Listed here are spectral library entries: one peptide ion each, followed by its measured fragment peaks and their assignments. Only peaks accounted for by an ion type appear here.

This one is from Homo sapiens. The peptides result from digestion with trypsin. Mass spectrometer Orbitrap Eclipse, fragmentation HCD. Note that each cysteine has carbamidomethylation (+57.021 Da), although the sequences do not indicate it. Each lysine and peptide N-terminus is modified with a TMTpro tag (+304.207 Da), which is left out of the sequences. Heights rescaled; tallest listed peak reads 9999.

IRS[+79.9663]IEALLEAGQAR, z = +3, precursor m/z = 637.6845
• 158.092(723) y1-NH3
• 175.118(2145) y1
• 229.129(614) y2-NH3
• 257.124(511) internal AGQ
• 287.703(1621) b2^2+
• 305.214(878) cleaved tag
• 322.213(3686) b3-H3PO4^2+
• 371.202(1339) b3^2+
• 378.755(1531) b4-H3PO4^2+
• 418.298(1036) b1
• 431.235(1008) y4
• 443.276(1804) b5-H3PO4^2+
• 478.795(922) b6-H3PO4^2+
• 492.265(1618) b5^2+
• 502.272(3657) y5
• 527.783(1322) b6^2+
• 535.337(1255) b7-H3PO4^2+
• 584.325(976) b7^2+
• 591.879(879) b8-H3PO4^2+
• 605.024(9999) precursor-H3PO4^3+
• 631.314(2401) y6
• 640.866(699) b8^2+
• 656.400(1371) b9-H3PO4^2+
• 691.918(596) b10-H3PO4^2+
• 705.388(694) b9^2+
• 744.398(2778) y7
• 857.480(1889) y8
• 928.517(3108) y9
• 1039.549(558) y10-H2O
• 1057.559(1914) y10
• 1170.642(1625) y11
• 1239.664(1841) y12-H3PO4
Match confidence: confident

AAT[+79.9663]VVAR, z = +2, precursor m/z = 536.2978
• 158.092(210) y1-NH3
• 175.119(1110) y1
• 229.129(403) y2-NH3
• 246.156(346) y2
• 305.214(149) cleaved tag
• 345.224(226) y3
• 376.251(381) b1
• 444.292(480) y4
• 447.288(215) b2
• 487.309(9999) precursor-H3PO4^2+
• 527.329(144) y5-H3PO4
• 530.325(605) b3-H3PO4
• 598.366(194) y6-H3PO4
• 629.393(851) b4-H3PO4
• 728.461(594) b5-H3PO4
• 799.498(193) b6-H3PO4
Match confidence: confident

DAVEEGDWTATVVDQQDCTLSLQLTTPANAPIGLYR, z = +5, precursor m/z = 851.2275
• 136.075(851) Y immonium
• 141.102(787) internal PA-CO
• 159.091(5771) W immonium
• 169.097(1026) internal PA
• 173.128(1749) internal TV-CO
• 175.119(1014) y1
• 183.149(1400) internal PI-CO
• 201.123(1691) internal TV
• 211.144(801) internal PI
• 241.082(889) internal EE-H2O
• 242.150(1546) internal LQ
• 244.092(1930) internal DQ
• 259.092(904) internal EE
• 283.140(1782) internal PAN
• 305.214(1485) cleaved tag
• 311.171(814) internal SLQ-H2O
• 329.182(1098) internal SLQ
• 354.177(1208) internal PANA
• 359.715(936) y6^2+
• 420.242(1564) b1
• 491.279(2780) b2
• 508.287(1622) y4
• 536.300(1008) y10^2+
• 562.352(873) a3
• 590.347(5107) b3
• 718.424(6147) y6
• 719.389(4489) b4
• 789.460(1544) y7
• 848.431(2066) b5
• 903.503(2215) y8
• 905.451(958) b6
• 974.539(1339) y9
• 1020.479(8969) b7
• 1071.592(9999) y10
• 1166.602(805) y21^2+
• 1172.638(1648) y11
• 1206.557(1360) b8
• 1273.687(2197) y12
Match confidence: confident

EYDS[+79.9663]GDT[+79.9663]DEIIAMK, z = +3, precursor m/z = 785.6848
• 305.214(2084) cleaved tag
• 434.256(3386) b1
• 451.319(9999) y1
• 582.360(4572) y2
• 597.319(2162) b2
• 641.266(4292) y13^3+
• 653.397(5654) y3
• 712.346(1531) b3
• 766.480(2873) y4
• 781.366(764) b4-H3PO4
• 838.389(1599) b5-H3PO4
• 953.414(1603) b6-H3PO4
• 1378.499(731) b9-H3PO4
• 1379.498(975) b9-H3PO4 13C
Match confidence: confident

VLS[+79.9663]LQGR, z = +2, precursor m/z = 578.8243
• 158.092(245) y1-NH3
• 175.118(504) y1
• 186.087(107) internal QG
• 215.113(162) y2-NH3
• 232.140(298) y2
• 305.214(297) cleaved tag
• 343.172(133) y3-NH3
• 360.198(162) y3
• 376.287(282) a1
• 404.282(668) b1
• 473.282(425) y4
• 517.366(263) b2
• 529.834(9999) precursor-H3PO4^2+
• 542.303(220) y5-H3PO4
• 586.387(377) b3-H3PO4
• 655.387(475) y6-H3PO4
• 699.471(430) b4-H3PO4
• 827.529(250) b5-H3PO4
Match confidence: confident